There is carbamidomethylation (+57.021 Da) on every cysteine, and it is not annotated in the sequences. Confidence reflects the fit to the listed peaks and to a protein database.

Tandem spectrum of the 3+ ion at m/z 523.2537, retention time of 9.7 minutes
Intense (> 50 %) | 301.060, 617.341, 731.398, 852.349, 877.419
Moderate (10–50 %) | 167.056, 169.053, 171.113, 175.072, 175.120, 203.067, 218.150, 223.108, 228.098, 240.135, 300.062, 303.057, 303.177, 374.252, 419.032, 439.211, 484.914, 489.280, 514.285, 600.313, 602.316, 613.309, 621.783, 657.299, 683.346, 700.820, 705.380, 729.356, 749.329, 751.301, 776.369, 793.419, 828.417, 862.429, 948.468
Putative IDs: {"DSYGRGDTVQDAKR": "99%"}
Mods: none
Molecular formula: C63H102N22O25
Calculated mass: 1566.7386 Da
Intensity explained: 31%
Backbone bonds with an ion: 8 of 13
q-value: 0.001
Order not shown by the fragments: Y3-D7, A12-K13
Fragment ions: 175.120: y1; 374.252: y3; 489.280: y4; 617.341: y5; 683.346: y12^2; 484.914: y13^3; 203.067: b2; 751.301: b7; 852.349: b8; 600.313: y5-17; 175.072: a2

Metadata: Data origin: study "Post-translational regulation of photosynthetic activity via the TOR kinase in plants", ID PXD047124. The sample was taken from Nicotiana benthamiana. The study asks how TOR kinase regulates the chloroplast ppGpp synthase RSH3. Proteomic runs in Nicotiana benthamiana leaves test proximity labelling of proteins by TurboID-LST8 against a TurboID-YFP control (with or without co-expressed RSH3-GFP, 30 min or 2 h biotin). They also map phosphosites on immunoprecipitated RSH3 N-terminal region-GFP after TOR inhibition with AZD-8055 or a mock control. The sample: material: leaf; treatment: vehicle (DMSO). Proteolytic enzyme: trypsin. Acquisition details: instrument Q Exactive, fragmentation HCD.